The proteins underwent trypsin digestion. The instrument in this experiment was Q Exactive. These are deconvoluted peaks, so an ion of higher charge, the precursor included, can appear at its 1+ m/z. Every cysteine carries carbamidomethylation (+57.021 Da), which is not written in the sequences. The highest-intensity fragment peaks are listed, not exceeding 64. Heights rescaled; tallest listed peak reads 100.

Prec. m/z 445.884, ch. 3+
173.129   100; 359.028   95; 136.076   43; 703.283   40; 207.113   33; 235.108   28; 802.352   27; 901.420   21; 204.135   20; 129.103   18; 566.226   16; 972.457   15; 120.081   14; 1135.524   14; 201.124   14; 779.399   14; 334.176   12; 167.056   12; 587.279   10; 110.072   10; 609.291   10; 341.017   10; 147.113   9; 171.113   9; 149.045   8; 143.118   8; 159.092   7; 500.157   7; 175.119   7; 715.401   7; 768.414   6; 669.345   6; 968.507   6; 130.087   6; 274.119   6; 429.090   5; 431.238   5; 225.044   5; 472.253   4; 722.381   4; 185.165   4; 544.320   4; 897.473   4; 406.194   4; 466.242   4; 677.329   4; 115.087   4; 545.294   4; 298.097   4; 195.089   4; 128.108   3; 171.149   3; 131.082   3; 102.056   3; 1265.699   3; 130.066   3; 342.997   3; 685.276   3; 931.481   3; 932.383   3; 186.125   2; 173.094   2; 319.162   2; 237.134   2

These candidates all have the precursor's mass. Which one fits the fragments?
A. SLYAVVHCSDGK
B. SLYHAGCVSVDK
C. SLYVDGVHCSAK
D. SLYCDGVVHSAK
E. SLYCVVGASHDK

Answer: A
Matched b and y ion counts: 11 for A, 4 for B, 4 for C, 4 for D and 4 for E.

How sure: confident, 99%
Identified fragments: {"110.072": "immonium H", "129.103": "y1-H2O", "130.087": "y1-NH3", "136.076": "immonium Y", "143.118": "internal AV-CO", "147.113": "y1", "171.113": "internal AV", "173.129": "a2", "186.125": "y2-H2O", "195.089": "y4-NH3++", "201.124": "b2", "204.135": "y2", "207.113": "internal YA-CO", "235.108": "internal YA", "237.134": "internal VH", "298.097": "internal HC", "319.162": "y3", "334.176": "internal YAV", "406.194": "y4", "500.157": "internal HCSD", "566.226": "y5", "685.276": "y6-H2O", "703.283": "y6", "802.352": "y7", "901.420": "y8", "972.457": "y9", "1135.524": "y10"}